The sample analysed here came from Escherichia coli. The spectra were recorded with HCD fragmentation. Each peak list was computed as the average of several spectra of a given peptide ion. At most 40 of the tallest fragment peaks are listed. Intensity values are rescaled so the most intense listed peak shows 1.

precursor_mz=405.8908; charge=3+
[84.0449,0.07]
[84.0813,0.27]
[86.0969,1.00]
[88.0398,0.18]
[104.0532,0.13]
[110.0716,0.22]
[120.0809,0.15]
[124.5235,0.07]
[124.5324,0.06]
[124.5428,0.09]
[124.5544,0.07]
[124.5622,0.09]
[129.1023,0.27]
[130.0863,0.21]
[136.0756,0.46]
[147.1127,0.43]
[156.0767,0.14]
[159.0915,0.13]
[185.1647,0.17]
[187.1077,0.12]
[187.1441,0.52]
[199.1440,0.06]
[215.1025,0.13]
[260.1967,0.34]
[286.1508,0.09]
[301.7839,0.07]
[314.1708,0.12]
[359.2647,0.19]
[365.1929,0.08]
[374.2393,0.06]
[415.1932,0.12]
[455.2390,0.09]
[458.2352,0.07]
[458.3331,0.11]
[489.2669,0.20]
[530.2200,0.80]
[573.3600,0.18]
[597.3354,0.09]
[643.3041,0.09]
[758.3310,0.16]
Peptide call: REEDLDVVLK
Est. probability: 0.99
Mods: none
Theoretical neutral mass: 1214.6507 Da
Matched intensity: 62%
Cleavages seen: 8 of 9
Protein match: Transcriptional repressor RcnR (rcnR, P64530)
Position in protein: 74-83
Order taken from the database: R1-E2
Annotated peaks:
84.0449,immonium E-H2O
84.0813,immonium K-NH3
86.0969,immonium L/I
88.0398,immonium D
129.1023,y1-H2O
130.0863,y1-NH3
147.1127,y1
187.1077,internal DV-CO
199.1440,internal VV
215.1025,internal DV
260.1967,y2
286.1508,b2
314.1708,internal DVV
359.2647,y3
415.1932,b3
458.3331,y4
530.2200,b4
573.3600,y5
643.3041,b5
758.3310,b6